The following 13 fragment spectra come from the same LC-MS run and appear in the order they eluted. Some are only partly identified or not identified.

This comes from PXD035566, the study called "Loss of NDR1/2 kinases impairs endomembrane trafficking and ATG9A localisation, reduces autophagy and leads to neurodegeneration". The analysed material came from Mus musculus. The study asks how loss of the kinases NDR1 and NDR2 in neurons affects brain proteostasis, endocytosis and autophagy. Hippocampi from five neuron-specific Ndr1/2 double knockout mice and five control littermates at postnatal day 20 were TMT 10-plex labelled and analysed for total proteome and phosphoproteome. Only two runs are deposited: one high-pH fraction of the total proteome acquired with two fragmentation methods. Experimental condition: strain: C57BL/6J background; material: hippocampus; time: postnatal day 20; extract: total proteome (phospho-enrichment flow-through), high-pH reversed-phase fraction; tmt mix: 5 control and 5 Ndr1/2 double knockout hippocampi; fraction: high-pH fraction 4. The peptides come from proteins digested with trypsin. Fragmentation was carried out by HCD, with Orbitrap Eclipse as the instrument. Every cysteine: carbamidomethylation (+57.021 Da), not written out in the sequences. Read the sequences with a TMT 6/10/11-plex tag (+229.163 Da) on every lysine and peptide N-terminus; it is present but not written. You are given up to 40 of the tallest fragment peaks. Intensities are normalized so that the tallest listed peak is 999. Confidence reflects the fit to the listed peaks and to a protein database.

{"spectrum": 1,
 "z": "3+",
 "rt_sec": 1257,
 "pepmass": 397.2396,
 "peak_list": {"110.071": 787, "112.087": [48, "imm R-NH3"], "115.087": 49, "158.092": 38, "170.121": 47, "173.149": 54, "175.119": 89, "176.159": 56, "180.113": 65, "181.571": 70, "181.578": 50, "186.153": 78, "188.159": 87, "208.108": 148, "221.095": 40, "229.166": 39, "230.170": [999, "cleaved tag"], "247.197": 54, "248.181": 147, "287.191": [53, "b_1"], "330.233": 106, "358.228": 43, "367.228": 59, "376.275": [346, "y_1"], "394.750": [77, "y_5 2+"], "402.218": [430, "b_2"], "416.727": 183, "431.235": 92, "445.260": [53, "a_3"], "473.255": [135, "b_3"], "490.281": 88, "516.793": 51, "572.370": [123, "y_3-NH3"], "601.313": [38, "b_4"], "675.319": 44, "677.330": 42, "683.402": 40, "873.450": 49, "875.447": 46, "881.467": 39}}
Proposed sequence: GDAQGRK
Estimated probability: 0.75

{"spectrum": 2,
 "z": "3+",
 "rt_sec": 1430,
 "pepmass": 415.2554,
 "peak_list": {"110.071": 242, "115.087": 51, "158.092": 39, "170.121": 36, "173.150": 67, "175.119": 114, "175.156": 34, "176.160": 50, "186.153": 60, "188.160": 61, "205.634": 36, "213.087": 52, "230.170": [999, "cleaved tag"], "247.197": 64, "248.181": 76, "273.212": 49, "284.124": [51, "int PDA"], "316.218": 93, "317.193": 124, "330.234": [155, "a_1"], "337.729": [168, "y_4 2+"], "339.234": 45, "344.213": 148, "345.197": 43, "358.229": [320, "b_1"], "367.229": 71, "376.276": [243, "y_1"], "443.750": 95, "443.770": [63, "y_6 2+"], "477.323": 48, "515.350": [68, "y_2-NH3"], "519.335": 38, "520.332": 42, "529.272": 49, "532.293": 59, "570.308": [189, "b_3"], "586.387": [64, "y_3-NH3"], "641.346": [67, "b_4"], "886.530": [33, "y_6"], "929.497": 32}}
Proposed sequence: QPDAARK
Estimated probability: 0.60

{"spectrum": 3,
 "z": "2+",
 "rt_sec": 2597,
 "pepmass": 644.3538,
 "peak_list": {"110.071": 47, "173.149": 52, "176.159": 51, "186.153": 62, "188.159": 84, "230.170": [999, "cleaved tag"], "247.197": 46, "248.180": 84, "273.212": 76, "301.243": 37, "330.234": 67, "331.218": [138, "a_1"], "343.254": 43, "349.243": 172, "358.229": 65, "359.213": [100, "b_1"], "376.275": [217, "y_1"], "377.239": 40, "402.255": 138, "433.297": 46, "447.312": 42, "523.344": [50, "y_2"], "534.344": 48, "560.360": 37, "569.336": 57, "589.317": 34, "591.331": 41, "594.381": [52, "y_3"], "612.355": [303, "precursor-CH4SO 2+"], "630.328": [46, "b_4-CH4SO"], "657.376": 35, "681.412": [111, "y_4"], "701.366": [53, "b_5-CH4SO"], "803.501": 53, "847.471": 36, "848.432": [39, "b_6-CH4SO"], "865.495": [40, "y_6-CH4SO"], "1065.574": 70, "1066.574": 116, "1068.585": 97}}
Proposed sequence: EM(ox)TSAFK
Estimated probability: 0.85

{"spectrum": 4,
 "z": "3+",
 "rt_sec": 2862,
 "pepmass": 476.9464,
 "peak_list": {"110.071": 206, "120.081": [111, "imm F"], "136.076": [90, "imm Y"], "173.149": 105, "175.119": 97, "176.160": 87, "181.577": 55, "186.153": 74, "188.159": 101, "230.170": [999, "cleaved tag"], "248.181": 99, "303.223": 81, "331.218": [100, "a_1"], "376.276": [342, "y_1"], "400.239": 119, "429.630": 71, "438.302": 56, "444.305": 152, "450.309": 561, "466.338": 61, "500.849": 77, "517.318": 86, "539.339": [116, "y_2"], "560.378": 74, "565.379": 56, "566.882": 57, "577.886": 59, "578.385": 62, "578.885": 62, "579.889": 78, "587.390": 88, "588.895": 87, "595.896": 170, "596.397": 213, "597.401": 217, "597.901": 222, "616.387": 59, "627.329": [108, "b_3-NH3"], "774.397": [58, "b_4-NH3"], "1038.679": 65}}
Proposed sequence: EREFVYK
Estimated probability: 0.40

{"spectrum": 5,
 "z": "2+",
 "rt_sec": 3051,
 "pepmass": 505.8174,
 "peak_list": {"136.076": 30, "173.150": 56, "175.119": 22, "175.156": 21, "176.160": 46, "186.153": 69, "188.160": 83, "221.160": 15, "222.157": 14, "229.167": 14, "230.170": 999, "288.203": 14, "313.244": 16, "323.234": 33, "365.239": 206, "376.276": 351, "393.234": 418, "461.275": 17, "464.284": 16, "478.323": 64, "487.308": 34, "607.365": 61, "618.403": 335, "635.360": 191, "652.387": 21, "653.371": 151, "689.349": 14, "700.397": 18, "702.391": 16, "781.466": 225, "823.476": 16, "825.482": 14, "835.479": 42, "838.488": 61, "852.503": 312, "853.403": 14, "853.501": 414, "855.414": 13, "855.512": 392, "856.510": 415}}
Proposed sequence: unidentified

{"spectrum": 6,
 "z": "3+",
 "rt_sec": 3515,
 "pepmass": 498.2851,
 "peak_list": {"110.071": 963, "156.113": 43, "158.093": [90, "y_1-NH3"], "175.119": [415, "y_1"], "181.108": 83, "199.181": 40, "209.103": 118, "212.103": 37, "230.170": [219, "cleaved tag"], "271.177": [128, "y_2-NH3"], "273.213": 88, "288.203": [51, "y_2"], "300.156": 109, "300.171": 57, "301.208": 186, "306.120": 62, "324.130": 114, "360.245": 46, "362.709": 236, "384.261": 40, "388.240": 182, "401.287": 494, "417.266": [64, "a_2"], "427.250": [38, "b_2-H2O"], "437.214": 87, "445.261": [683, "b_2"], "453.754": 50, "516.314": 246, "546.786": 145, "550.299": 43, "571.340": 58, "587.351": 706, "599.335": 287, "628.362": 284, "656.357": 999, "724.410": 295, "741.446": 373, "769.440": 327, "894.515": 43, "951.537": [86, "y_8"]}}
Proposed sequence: QSPSSFSRVLR
Estimated probability: 0.75

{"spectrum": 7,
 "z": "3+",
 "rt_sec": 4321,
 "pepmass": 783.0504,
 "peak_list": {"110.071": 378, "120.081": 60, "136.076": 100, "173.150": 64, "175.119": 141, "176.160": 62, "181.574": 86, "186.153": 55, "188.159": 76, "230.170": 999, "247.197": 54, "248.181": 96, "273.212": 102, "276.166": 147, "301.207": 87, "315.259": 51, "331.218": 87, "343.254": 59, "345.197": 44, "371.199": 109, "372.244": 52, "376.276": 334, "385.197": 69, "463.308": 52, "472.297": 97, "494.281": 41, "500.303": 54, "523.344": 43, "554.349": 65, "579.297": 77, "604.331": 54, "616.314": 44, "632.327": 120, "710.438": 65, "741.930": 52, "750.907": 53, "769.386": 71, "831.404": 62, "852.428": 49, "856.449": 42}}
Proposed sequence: unassigned

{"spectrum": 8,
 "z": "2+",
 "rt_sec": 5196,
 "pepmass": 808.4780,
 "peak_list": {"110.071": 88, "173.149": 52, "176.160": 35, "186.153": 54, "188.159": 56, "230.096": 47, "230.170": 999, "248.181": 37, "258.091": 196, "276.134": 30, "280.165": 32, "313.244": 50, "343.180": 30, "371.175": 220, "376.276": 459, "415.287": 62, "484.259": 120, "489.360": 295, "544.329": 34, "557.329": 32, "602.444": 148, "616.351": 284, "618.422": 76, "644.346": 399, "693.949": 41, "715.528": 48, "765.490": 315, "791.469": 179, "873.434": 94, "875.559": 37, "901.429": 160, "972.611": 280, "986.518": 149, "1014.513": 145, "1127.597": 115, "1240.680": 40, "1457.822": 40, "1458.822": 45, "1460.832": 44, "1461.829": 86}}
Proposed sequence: none found

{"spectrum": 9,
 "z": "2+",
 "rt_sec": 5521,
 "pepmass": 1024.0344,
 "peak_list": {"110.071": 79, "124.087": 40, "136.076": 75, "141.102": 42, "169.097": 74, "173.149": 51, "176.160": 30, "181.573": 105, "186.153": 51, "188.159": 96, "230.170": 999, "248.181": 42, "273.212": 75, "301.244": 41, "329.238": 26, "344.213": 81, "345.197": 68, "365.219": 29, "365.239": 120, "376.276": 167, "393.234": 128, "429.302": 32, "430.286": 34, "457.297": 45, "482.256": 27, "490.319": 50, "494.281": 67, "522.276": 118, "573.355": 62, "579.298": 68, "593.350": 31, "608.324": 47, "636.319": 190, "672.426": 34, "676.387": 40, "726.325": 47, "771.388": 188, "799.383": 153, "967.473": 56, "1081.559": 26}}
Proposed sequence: no peptide assigned

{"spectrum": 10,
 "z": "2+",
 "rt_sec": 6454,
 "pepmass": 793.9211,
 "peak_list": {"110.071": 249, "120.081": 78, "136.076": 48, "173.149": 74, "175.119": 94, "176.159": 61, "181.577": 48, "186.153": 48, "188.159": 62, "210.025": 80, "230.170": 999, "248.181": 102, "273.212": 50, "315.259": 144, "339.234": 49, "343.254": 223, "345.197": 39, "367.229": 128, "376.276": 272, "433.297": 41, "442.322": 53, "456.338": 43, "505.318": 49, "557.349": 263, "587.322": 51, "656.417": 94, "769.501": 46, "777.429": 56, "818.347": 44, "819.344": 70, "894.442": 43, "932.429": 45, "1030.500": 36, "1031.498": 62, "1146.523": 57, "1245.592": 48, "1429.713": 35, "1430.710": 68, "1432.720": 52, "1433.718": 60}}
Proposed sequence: none found

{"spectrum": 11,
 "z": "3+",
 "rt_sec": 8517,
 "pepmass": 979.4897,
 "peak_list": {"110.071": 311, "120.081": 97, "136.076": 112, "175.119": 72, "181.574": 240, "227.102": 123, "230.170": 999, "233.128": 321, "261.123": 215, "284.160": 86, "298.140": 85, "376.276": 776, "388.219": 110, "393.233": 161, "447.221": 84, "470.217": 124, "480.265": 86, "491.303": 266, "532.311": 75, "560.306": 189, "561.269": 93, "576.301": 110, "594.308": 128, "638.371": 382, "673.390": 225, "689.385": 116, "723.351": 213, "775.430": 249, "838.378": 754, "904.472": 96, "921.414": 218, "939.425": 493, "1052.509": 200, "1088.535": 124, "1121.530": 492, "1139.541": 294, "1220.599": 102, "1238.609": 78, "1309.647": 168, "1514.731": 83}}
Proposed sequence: unassigned

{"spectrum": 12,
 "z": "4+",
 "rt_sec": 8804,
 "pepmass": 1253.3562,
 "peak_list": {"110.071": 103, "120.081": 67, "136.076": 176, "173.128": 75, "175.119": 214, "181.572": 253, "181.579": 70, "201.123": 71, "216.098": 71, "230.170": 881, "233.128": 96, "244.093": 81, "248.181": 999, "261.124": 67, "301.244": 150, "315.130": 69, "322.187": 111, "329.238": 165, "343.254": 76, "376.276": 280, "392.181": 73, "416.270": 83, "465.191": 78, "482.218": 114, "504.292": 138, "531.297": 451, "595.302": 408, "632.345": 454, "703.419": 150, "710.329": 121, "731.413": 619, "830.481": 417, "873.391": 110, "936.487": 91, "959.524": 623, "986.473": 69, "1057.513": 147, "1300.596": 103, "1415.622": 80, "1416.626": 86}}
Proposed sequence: no reliable match

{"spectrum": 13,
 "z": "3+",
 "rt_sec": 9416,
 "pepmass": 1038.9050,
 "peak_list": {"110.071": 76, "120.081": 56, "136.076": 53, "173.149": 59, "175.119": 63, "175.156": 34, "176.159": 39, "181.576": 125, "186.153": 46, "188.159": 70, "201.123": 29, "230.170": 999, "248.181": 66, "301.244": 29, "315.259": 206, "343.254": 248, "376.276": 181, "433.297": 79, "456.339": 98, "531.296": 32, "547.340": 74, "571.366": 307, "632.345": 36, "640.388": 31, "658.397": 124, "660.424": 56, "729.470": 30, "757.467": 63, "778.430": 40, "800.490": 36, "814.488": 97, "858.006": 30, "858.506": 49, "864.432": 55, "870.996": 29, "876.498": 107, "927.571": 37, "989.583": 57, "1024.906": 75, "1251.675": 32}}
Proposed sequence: no peptide assigned